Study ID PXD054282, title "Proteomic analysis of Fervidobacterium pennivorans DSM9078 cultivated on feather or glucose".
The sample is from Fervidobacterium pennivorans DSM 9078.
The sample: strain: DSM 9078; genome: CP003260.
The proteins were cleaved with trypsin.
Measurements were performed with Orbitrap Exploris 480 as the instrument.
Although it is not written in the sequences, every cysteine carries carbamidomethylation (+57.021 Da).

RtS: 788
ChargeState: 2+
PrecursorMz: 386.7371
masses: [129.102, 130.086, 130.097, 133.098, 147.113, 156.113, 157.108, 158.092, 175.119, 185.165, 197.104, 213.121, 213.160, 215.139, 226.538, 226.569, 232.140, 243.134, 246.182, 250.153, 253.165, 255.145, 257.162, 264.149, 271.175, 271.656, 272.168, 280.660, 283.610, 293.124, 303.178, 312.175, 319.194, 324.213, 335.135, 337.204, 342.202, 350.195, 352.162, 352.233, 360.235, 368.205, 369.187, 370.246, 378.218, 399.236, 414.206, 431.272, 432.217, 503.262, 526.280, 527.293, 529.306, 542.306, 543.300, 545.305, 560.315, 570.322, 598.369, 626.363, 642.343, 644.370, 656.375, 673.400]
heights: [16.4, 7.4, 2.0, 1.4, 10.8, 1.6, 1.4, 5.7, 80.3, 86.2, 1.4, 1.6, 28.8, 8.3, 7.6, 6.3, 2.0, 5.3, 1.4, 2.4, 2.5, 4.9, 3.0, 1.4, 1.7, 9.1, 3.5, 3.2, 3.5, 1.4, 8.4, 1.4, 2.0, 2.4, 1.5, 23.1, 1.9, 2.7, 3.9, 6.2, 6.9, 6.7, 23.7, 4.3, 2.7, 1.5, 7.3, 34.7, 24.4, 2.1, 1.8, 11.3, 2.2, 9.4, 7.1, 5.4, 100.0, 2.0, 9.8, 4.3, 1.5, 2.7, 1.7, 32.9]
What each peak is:
y1-H2O	129.102
y1-NH3	130.086
y1	147.113
a2	185.165
b2	213.160
LE-CO internal	215.139
LE internal	243.134
y5-H2O^2	271.656
y5^2	280.660
y6^2	337.204
b3	342.202
y3	360.235
EAGR internal	414.206
y4	431.272
y5-H2O	542.306
y5	560.315
a6	598.369
b6	626.363
y6-NH3	656.375
y6	673.400
First choice: VLEAGRK (good, 95%)
PTMs: none
Calculated mass: 771.4603 Da
Share of listed intensity explained: 61%
Backbone bonds with an ion: 5 of 6
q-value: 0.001
Protein match: DUF1015 domain-containing protein (Ferpe_0324, H9UAC2)
Taxon: Fervidobacterium pennivorans
Precursor neutral mass: 771.460 Da
Order not fixed by the main ion series: G5-R6